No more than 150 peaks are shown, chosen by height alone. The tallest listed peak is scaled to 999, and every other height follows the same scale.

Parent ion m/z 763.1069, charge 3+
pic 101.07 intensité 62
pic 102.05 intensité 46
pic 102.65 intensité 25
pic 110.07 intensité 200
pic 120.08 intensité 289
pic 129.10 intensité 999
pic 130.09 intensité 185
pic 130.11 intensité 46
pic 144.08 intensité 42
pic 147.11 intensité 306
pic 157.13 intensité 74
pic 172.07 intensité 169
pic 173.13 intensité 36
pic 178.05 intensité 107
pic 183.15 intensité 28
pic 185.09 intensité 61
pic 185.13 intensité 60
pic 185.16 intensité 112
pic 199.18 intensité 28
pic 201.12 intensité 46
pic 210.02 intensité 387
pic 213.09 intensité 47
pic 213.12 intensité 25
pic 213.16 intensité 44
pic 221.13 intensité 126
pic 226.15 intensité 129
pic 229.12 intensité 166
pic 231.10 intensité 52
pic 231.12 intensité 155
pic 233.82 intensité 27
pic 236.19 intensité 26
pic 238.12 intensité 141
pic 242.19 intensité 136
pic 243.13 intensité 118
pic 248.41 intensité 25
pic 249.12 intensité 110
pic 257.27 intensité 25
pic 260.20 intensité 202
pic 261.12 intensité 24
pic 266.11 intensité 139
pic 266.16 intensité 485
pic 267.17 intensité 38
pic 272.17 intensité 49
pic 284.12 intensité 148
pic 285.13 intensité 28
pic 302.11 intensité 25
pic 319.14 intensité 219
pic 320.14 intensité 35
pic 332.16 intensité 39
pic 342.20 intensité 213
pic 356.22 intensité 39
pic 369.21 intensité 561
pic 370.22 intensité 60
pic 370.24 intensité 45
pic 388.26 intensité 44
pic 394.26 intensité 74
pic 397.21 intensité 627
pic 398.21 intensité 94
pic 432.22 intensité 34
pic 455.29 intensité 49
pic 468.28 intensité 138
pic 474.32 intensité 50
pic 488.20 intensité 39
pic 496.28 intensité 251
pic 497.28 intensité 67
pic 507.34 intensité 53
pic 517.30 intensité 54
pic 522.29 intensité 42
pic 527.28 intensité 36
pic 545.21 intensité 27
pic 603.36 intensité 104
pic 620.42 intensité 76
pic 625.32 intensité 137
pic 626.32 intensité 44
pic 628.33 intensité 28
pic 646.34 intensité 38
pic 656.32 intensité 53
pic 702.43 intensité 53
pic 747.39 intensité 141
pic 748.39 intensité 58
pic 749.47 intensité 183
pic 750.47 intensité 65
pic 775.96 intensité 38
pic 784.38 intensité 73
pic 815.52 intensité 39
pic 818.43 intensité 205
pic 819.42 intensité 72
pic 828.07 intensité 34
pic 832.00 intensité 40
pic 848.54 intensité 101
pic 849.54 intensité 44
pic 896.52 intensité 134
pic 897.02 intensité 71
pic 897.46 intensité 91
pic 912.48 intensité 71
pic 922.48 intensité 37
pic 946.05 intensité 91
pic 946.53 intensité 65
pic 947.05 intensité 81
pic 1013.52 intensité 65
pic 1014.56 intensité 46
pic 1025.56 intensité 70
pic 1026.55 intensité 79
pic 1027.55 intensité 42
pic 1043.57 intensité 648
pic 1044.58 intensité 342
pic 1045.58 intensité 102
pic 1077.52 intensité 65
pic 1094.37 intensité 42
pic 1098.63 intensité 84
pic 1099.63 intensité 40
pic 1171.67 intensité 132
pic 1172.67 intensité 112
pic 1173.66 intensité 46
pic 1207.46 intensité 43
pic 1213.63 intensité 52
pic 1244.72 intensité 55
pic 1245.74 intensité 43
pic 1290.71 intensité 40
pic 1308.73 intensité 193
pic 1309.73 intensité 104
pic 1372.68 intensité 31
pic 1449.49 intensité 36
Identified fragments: 147.11 (y1); 260.20 (y2); 388.26 (y3); 517.30 (y4); 646.34 (y5); 747.39 (y6); 818.43 (y7); 946.53 (y8); 1043.57 (y9); 522.29 (y9^2); 1171.67 (y10); 1308.73 (y11); 832.00 (y14^2); 896.52 (y15^2); 946.05 (y16^2); 213.09 (b2); 284.12 (b3); 397.21 (b4); 496.28 (b5); 625.32 (b6); 1014.56 (b18^2); 129.10 (y1-H2O); 130.09 (y1-NH3); 242.19 (y2-H2O); 370.24 (y3-H2O); 628.33 (y5-H2O); 1025.56 (y9-H2O); 1026.55 (y9-NH3); 1290.71 (y11-H2O); 266.11 (b3-H2O); 1098.63 (b10-H2O); 185.09 (a2); 369.21 (a4); 468.28 (a5); 342.20 (int(LVE)); 356.22 (int(ELL)); 394.26 (int(KHK)); 455.29 (int(LVEL)); 488.20 (int(TEEQ)); 507.34 (int(LKHK)); 527.28 (int(PKATE)); 656.32 (int(PKATEE)); 101.07 (imm Q); 102.05 (imm E); 110.07 (imm H); 130.11 (y1-H2O isotope); 285.13 (b3 isotope); 370.22 (a4 isotope); 398.21 (b4 isotope); 497.28 (b5 isotope); 626.32 (b6 isotope); 748.39 (y6 isotope); 819.42 (y7 isotope); 897.02 (y15^2 isotope); 1027.55 (y9-NH3 isotope); 1044.58 (y9 isotope); 1045.58 (y9 2nd isotope); 1099.63 (b10-H2O isotope); 1172.67 (y10 isotope); 1173.66 (y10 2nd isotope); 1309.73 (y11 isotope)
Rank 1: (pyro)-QTALVELLKHKPKATEEQLK [99%]
Mods: cyclisation to pyroglutamate on the N-terminus
Chemical formula: C103H175N27O31
Backbone bonds with an ion: 16 of 19
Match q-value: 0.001
Protein match: Albumin (ALB, P02769)
Residues: 549-568

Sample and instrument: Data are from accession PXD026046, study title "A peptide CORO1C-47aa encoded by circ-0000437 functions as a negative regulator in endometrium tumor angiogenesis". The sample comes from Homo sapiens. Conditions of this sample: strain: HEC-1-B; material: cells; treatment: anti-HA immunoprecipitation. Cleaved with trypsin. MS/MS on LTQ Orbitrap Elite, fragmentation by HCD.